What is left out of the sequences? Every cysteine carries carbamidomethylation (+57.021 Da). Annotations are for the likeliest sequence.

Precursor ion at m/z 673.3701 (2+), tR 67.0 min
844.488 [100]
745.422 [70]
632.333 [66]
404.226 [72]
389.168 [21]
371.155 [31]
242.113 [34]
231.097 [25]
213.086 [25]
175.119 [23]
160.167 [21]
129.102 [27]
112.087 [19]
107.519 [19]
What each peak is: 175.119 = y1, 404.226 = y4, 632.333 = y6, 745.422 = y7, 844.488 = y8, 389.168 = b4, 242.113 = b3-H2O, 371.155 = b4-H2O, 213.086 = internal TE-H2O, 231.097 = internal TE, 112.087 = imm R-NH3
Candidates, best first:
1) TGTEIVLIDTAGR [very high, 99%]
Explained intensity: 88%; Precursor neutral mass: 1344.726 Da; Order taken from the database: T1-E4, I8-D9, T10-G12

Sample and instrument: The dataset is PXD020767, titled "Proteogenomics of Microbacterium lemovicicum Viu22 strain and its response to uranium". The sample derives from Microbacterium sp. LEw-1055. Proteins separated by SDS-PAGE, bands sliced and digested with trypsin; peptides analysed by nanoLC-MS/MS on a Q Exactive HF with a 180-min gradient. Experimental condition: strain: Viu22. Proteins were proteolysed with trypsin. Measurements were performed with Q Exactive HF as the instrument.